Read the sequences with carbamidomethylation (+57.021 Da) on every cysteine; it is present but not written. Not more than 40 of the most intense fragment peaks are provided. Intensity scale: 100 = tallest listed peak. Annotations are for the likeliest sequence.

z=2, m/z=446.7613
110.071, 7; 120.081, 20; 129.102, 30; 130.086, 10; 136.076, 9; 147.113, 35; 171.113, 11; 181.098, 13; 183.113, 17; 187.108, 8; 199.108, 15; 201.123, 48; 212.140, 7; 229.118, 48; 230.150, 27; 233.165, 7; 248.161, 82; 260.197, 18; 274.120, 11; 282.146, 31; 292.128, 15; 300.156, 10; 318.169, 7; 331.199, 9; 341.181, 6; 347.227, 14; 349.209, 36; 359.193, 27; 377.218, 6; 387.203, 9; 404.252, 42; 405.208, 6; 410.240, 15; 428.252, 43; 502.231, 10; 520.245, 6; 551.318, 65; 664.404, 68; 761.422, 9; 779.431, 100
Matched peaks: 147.113 -> y1; 260.197 -> y2; 347.227 -> y3; 404.252 -> y4; 551.318 -> y5; 664.404 -> y6; 779.431 -> y7; 229.118 -> b2; 129.102 -> y1-H2O; 130.086 -> y1-NH3; 761.422 -> y7-H2O; 201.123 -> a2; 274.120 -> int(FGS-H2O); 292.128 -> int(FGS); 120.081 -> F immonium
Proposed peptide: IDIFGSLK (confidence 99%)
Formula: C42H69N9O12
Calculated monoisotopic mass: 891.5066 Da
Error: +1.7 ppm
Matched intensity: 56%

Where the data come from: Experimental condition: organism: Plasmodium falciparum; strain: NF54; extract: streptavidin pull-down of biotinylated proteins; method: nanoLC-MS/MS Orbitrap Exploris 480 DDA positive mode. Digestion protease: trypsin. Fragmentation type: HCD.